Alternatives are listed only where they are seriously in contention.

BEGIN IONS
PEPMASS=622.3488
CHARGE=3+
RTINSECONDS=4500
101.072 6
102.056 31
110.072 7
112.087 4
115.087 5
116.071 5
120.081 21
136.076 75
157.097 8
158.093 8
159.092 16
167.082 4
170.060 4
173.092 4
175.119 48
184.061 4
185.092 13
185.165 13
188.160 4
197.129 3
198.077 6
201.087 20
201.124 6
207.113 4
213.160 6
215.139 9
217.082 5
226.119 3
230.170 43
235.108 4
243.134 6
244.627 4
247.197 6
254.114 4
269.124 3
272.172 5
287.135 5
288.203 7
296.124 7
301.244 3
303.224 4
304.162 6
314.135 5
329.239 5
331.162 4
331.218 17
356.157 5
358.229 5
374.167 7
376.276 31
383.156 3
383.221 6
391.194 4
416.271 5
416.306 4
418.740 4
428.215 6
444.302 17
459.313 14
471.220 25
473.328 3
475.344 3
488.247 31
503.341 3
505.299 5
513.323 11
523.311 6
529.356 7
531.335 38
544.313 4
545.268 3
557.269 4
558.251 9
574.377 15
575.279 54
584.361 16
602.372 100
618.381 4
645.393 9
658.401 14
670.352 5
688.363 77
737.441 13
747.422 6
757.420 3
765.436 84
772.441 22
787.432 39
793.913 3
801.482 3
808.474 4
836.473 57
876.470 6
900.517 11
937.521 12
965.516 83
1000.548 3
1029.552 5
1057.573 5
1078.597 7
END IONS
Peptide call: (+229.16)-TISAYAELVISPSER
How sure: 0.99
Mods: a TMT 6/10/11-plex tag on the N-terminus | Monoisotopic mass: 1864.0145 Da | Precursor mass error: +5.4 ppm | Intensity explained: 78% | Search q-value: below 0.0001 | Protein match: Titin (Ttn, A2ASS6) | Protein positions: 15234-15248 | Taxon: Mus musculus | Measured neutral mass: 1864.025 Da | Residues whose order the peaks leave open: none
Peak labels:
m/z 175.119: y1
m/z 304.162: y2
m/z 391.194: y3
m/z 488.247: y4
m/z 244.627: y4++
m/z 575.279: y5
m/z 688.363: y6
m/z 787.432: y7
m/z 900.517: y8
m/z 1029.552: y9
m/z 331.218: b1
m/z 444.302: b2
m/z 531.335: b3
m/z 602.372: b4
m/z 765.436: b5
m/z 836.473: b6
m/z 965.516: b7
m/z 1078.597: b8
m/z 158.093: y1-NH3
m/z 287.135: y2-NH3
m/z 374.167: y3-NH3
m/z 471.220: y4-NH3
m/z 557.269: y5-H2O
m/z 558.251: y5-NH3
m/z 670.352: y6-H2O
m/z 513.323: b3-H2O
m/z 584.361: b4-H2O
m/z 747.422: b5-H2O
m/z 303.224: a1
m/z 416.306: a2
m/z 503.341: a3
m/z 574.377: a4
m/z 737.441: a5
m/z 808.474: a6
m/z 937.521: a7
m/z 157.097: internal SP-CO
m/z 167.082: internal SP-H2O
m/z 173.092: internal AE-CO
m/z 185.092: internal SP
m/z 185.165: internal LV-CO
m/z 201.087: internal AE
m/z 201.124: internal IS
m/z 207.113: internal AY-CO
m/z 213.160: internal LV
m/z 215.139: internal EL-CO
m/z 217.082: internal SE
m/z 235.108: internal AY
m/z 243.134: internal EL
m/z 296.124: internal PSE-H2O
m/z 314.135: internal PSE
m/z 102.056: Imm-E
m/z 112.087: Imm-R-NH3
m/z 136.076: Imm-Y
m/z 230.170: intact tag

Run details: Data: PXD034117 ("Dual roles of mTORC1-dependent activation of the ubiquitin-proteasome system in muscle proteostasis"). The material is from Mus musculus. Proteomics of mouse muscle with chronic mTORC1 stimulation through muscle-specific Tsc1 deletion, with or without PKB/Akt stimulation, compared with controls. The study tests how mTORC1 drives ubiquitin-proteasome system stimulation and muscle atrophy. Experimental condition: material: skeletal muscle. The protease used was trypsin. Acquired on Q Exactive HF.